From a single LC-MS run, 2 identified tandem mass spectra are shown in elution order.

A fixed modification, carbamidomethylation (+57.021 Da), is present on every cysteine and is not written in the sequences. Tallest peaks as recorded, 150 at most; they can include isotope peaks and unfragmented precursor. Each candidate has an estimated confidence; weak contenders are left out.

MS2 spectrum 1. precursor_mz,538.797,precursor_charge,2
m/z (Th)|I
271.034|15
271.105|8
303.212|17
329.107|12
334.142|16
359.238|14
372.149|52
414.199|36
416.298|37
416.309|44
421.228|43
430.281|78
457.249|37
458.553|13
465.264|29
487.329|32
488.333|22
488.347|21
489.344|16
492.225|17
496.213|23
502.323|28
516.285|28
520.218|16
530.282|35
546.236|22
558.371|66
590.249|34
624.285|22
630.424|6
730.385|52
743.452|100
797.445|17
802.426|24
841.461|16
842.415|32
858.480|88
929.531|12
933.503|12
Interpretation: FADNAAAIRK
Certainty: confident, 99%
Mods: none
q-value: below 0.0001
Assigned peaks:
743.452 y7
858.480 y8
558.371 y5
372.149 int. ADNA
421.228 y8-NH3^2
416.298 y3
530.282 prec-NH3^2
590.249 b6
487.329 y4
465.264 y9^2
303.212 y2
334.142 b3
841.461 y8-NH3
929.531 y9

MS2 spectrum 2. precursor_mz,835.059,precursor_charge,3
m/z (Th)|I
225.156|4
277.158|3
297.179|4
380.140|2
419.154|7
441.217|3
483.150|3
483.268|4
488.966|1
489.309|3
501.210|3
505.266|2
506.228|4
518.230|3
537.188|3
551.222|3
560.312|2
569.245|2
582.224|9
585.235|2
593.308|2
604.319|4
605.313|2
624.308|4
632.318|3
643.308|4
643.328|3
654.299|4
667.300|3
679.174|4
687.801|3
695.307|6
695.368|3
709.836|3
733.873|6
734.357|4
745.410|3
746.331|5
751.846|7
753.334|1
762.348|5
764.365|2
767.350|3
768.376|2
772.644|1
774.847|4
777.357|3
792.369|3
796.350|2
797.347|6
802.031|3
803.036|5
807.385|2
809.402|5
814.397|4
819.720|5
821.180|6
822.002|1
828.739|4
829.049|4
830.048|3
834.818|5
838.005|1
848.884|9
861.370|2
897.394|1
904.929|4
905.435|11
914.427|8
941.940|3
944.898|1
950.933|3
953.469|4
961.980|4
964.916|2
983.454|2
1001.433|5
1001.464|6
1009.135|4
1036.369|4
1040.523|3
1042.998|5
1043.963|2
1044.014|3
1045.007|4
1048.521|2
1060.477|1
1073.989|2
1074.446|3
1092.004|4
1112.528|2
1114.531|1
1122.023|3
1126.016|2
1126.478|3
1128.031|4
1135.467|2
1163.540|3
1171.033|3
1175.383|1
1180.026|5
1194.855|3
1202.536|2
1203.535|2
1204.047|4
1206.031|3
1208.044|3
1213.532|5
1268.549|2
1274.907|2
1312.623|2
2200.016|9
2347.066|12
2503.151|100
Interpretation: VGM[Oxidation]DYLINDHNTLSFYTNQNK
Certainty: fairly confident, 90%
Mods: oxidation on M3
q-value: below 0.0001
Assigned peaks:
2503.151 prec
2347.066 y19
2200.016 y18
582.224 b5
914.427 y7
419.154 b4
751.846 b13^2
1001.464 y8
695.307 b6
1042.998 y17^2
829.049 prec-H2O^3
1092.004 y18-NH3^2
904.929 y15^2
767.350 y6
802.031 y20^3
1122.023 b19^2
1312.623 y11-NH3
983.454 y8-H2O
1202.536 y20^2
1114.531 y9
897.394 y7-NH3

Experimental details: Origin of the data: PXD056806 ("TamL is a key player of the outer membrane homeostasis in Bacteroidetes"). The material is from Flavobacterium johnsoniae. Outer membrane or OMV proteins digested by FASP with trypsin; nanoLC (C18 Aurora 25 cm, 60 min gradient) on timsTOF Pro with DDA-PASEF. Proteins were subjected to digestion with trypsin. Instrument for these spectra: timsTOF Pro.